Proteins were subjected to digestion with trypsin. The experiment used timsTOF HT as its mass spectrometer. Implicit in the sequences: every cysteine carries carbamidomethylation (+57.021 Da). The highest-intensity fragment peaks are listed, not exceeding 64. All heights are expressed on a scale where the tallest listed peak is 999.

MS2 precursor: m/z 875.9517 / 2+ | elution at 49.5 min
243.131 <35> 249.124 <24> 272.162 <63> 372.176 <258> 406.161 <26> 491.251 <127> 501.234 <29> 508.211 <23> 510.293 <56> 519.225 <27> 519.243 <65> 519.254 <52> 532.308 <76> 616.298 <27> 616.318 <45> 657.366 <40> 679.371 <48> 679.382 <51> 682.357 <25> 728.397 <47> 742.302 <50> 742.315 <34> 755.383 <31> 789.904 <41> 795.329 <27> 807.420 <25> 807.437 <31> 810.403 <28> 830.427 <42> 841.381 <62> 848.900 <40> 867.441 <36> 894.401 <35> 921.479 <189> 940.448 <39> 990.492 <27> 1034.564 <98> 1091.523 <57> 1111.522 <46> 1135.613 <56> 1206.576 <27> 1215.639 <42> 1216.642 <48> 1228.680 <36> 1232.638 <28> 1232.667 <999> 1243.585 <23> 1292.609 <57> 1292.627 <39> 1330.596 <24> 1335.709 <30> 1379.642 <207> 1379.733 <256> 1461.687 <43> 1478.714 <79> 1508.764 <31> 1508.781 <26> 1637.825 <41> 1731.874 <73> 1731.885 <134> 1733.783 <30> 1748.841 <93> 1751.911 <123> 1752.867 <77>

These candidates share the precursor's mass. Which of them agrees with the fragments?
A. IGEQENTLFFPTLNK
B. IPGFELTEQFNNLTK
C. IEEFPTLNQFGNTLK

The peptide is IEEFPTLNQFGNTLK (C). The counts of b and y ions that match are 1 for A, 2 for B and 15 for C.

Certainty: high
Marked peaks: b2+ at 243.131 | b3+ at 372.176 | int. EEF at 406.161 | a4+ at 491.251 | b4-H2O+ at 501.234 | b4+ at 519.243 | y5+ at 532.308 | b5+ at 616.298 | y6+ at 679.382 | y7+ at 807.437 | y14-H2O++ at 810.403 | b7+ at 830.427 | p-NH3++ at 867.441 | y8+ at 921.479 | y9+ at 1034.564 | y10+ at 1135.613 | y11-NH3+ at 1215.639 | y11-NH3+ isotope at 1216.642 | y11+ at 1232.667 | y12+ at 1379.733 | y13+ at 1508.781 | y14+ at 1637.825